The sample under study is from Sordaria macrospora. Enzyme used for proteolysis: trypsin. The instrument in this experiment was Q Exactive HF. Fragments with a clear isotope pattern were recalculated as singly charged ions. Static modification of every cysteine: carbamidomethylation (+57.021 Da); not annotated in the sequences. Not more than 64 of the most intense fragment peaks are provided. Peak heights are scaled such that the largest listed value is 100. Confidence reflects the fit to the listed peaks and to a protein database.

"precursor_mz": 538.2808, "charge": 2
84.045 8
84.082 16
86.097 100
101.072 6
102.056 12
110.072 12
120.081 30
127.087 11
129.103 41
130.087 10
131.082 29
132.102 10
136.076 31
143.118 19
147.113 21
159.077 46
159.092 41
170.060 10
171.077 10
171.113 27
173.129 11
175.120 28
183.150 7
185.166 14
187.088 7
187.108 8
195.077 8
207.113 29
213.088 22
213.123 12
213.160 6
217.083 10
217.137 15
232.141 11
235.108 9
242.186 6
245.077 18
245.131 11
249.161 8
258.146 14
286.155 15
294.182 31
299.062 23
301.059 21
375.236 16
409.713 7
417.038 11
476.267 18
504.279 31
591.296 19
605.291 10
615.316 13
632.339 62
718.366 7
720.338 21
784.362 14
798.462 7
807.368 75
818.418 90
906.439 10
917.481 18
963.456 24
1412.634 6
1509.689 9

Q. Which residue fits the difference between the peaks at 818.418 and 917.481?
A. Difference 99.063, in line with valine (V) (residue mass 99.068).

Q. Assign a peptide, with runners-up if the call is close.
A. {"SAVWQELSR": "very high"}

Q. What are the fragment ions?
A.
ion	m/z
immonium E-H2O	84.045
immonium L/I	86.097
immonium Q	101.072
immonium E	102.056
a2	131.082
b2	159.077
immonium W	159.092
y1	175.120
b3	258.146
y3	375.236
y6++	409.713
y4	504.279
y5-NH3	615.316
y5	632.339
y6	818.418
y7	917.481

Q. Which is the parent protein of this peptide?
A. Importin N-terminal domain-containing protein (SMACR_04697, A0A8S8ZN91), residues 288 to 296.

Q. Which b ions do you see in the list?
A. b2 and b3.

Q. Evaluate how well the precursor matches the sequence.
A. Against the calculated m/z of 538.2802, the error is +1.2 ppm.